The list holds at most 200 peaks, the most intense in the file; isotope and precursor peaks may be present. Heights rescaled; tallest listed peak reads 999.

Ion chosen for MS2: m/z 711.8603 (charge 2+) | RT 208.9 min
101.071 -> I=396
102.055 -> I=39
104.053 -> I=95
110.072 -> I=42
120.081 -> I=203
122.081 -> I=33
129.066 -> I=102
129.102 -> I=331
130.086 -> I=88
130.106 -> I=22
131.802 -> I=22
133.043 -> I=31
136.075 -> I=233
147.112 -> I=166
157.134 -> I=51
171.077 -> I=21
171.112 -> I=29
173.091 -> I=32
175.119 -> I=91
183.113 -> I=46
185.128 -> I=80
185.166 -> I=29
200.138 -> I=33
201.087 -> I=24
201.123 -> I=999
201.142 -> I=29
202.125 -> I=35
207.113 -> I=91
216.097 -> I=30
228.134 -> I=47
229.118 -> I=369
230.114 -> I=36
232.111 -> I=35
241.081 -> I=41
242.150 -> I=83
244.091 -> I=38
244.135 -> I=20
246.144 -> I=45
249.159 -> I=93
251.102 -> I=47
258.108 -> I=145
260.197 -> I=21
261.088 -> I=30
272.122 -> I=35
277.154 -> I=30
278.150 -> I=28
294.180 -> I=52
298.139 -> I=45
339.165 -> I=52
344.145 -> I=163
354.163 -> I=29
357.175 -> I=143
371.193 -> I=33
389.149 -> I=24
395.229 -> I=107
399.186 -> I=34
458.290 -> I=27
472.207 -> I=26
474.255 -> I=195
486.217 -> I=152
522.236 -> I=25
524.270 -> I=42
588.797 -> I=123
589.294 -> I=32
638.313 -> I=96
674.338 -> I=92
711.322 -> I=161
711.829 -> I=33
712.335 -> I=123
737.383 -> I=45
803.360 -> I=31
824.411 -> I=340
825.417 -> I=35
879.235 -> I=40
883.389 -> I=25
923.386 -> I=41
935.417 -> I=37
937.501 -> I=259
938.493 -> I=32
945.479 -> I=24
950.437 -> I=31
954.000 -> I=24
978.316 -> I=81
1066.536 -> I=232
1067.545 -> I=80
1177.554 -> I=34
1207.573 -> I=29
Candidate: DLQELSVNETFK
Probability: 0.99
Other possibilities: none in contention
Theoretical neutral mass: 1421.7038 Da; Error: +1.6 ppm; Share of listed intensity explained: 62%; Backbone bonds with an ion: 10 of 11; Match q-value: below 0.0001; Precursor neutral mass: 1421.706 Da; Stretches of unproven order: D1-L2
Fragment assignments: 101.07 Q immonium; 102.06 E immonium; 120.08 F immonium; 129.10 y1-18; 130.09 y1-17; 130.11 y1-18 iso1; 147.11 y1; 201.12 a2; 202.13 a2 iso1; 216.10 int. NE-28; 229.12 b2; 230.11 int. QE-28; 242.15 int. LQ; 244.09 int. NE; 258.11 int. QE; 277.15 y2-17; 294.18 y2; 339.17 b3-18; 357.18 b3; 371.19 int. LQE; 395.23 y3; 486.22 b4; 524.27 y4; 588.80 y10-18^2; 589.29 y10-18^2 iso1; 638.31 y5; 737.38 y6; 824.41 y7; 825.42 y7 iso1; 937.50 y8; 1066.54 y9; 1067.55 y9 iso1
Likely also present: DLDMFEAEPETK [z=2] - 344.15 b3; 474.26 y4; 674.34 y6; 950.44 y8

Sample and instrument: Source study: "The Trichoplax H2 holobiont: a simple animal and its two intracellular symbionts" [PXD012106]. Sample: Trichoplax sp. H2. The sample: material: whole animals. The protease used was trypsin. The spectra come from Q Exactive, and fragmentation was by HCD.